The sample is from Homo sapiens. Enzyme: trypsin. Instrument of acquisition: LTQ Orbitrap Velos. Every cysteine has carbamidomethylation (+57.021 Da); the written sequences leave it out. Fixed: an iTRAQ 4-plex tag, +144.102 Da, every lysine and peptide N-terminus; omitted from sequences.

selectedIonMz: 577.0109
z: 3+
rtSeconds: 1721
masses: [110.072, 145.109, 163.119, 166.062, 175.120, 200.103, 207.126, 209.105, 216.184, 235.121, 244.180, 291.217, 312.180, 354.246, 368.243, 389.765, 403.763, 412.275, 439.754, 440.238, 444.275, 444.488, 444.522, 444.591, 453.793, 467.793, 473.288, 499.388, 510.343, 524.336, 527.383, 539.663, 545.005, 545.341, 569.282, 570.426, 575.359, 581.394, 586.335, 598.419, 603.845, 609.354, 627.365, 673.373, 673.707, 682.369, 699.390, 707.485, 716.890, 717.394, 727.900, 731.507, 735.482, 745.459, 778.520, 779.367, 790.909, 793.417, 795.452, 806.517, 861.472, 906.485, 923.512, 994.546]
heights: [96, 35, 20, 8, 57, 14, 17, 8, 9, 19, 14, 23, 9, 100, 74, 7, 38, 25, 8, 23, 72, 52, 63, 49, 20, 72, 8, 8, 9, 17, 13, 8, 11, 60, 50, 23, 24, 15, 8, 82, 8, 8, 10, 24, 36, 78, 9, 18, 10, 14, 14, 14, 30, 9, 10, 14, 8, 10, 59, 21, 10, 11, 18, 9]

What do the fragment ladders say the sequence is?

The precursor's neutral mass is 1728.011 Da, given m/z 577.0109 and charge 3+.

For the y series, read from the C-terminus and start from water plus a proton (19.018):
y1 175.120: +156.102 = R
y2 312.180: +137.060 = H
y3 440.238: +128.058 = Q
y4 569.282: +129.044 = E
y5 682.369: +113.087 = L/I
y6 795.452: +113.083 = L/I
y7 923.512: +128.060 = Q
y8 994.546: +71.034 = A
MH+ minus the last y ion: 734.47 = an unresolved gap

Reading the b ions from the N-terminus, with a proton (1.007) as the start:
b? 527.383: +526.376 = an unresolved gap
b? 598.419: +71.036 = A
b? 735.482: +137.063 = H
b? 806.517: +71.035 = A

Reading, N- to C-terminus: (526.376 Da)AHAQLLEQHR (unresolved stretches are given as masses). Each L may be isoleucine.

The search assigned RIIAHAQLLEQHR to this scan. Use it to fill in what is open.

[iTRAQ4plex]-RII weighs 526.371, for the gap of 526.376.
Calculated mass 1728.003 Da; observed 1728.011 Da.

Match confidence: 99%
Peak labels:
110.072  immonium H
145.109  tag ion
175.120  y1
200.103  int AQ
209.105  int AH
312.180  y2
368.243  b5++
403.763  b6++
440.238  y3
467.793  b7++
499.388  a3
524.336  b8++
527.383  b3
569.282  y4
570.426  a4
581.394  b4-NH3
598.419  b4
682.369  y5
707.485  a5
735.482  b5
778.520  a6
795.452  y6
806.517  b6
906.485  y7-NH3
923.512  y7
994.546  y8